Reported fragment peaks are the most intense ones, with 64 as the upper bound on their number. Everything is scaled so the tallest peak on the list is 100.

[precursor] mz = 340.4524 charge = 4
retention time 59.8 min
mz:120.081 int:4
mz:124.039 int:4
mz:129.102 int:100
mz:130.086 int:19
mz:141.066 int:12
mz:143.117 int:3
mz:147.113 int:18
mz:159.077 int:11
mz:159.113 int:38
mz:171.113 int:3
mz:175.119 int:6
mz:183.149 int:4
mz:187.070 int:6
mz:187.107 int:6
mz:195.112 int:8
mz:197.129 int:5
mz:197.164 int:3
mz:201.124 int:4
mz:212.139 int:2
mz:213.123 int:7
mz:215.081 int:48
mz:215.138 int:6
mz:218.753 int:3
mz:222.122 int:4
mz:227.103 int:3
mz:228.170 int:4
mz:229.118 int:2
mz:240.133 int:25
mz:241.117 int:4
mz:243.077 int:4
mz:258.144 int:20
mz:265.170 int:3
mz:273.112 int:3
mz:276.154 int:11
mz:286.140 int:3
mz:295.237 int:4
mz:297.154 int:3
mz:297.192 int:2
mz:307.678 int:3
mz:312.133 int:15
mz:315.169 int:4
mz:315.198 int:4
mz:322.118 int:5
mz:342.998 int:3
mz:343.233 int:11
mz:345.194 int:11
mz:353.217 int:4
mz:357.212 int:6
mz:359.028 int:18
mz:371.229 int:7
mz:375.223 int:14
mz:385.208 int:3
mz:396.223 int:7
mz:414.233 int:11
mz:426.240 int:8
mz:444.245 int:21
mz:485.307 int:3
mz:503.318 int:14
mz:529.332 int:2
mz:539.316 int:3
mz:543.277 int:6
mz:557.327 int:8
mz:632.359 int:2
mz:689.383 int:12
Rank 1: SVKEILGEKVEK (high, 90%); TVKDILGEKVEK (very low, 5%)
Mods: none; Calculated mass: 1357.7817 Da; Precursor error: -0.9 ppm; Explained intensity: 55%; Bond coverage: 10 of 11; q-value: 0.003; Order not fixed by the main ion series: S1-V2
Peak labels for the first candidate:
- 129.10: y1-18
- 159.11: a2
- 444.25: b4
- 258.14: y2-18
- 130.09: y1-17
- 147.11: y1
- 375.22: y3
- 503.32: y4
- 689.38: y6
- 414.23: int. GEKV
- 345.19: y6^2
- 276.15: y2
- 557.33: b5
- 371.23: int. KEI
- 187.11: b2
- 357.21: y3-18
- 353.22: int. KEI-18
- 315.20: b3
- 539.32: b5-18
- 485.31: y4-18
- 307.68: y5-18^2
- 297.19: b3-18
- 529.33: a5
- 632.36: y5

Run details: Proteolysis was carried out with trypsin. The measurements used Q Exactive as the mass spectrometer and HCD for fragmentation.